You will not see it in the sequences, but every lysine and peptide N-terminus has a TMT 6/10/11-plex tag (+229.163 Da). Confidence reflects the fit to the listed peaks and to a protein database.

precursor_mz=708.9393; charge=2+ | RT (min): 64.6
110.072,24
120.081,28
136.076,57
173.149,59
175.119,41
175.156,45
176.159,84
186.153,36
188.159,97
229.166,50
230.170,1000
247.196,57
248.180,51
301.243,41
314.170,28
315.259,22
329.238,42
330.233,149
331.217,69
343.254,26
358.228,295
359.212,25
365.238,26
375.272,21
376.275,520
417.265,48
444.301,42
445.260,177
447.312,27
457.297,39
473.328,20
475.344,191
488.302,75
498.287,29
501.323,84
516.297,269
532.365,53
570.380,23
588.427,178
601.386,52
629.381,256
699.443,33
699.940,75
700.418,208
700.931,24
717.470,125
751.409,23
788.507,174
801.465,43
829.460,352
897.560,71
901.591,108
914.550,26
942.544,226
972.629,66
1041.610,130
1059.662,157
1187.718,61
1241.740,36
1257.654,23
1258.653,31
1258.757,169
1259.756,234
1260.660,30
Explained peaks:
- tag ion, 230.170
- LAE internal, 314.170
- a_1, 330.233
- b_1, 358.228
- y_1, 376.275
- a_2, 417.265
- b_2, 445.260
- y_2, 475.344
- a_3, 488.302
- b_3-H2O, 498.287
- b_3, 516.297
- y_3, 588.427
- a_4, 601.386
- b_4, 629.381
- p-H2O++, 699.940
- b_5, 700.418
- y_4, 717.470
- y_5, 788.507
- a_6, 801.465
- b_6, 829.460
- y_6, 901.591
- a_7, 914.550
- b_7, 942.544
- y_7, 972.629
- b_8, 1041.610
- y_8, 1059.662
Ranking:
- QSALAELVK (near certain, 99%)
Mods: only the fixed ones | Monoisotopic mass: 1415.8754 Da | Precursor error: -8.0 ppm | Share of listed intensity explained: 72% | Protein match: Albumin (ALB, P35747) | Protein positions: 549-557 | Stretches of unproven order: none

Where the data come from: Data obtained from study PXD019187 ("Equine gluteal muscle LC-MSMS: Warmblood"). Biological source: Equus caballus. The sample: strain: Warmblood; material: gluteus medius muscle; mixed groups: myofibrillar myopathy and control horses in one TMT10 set; extract: RIPA buffer protein extract, tryptic peptides. The protein sample was treated with trypsin for digestion. Measured on Q Exactive HF.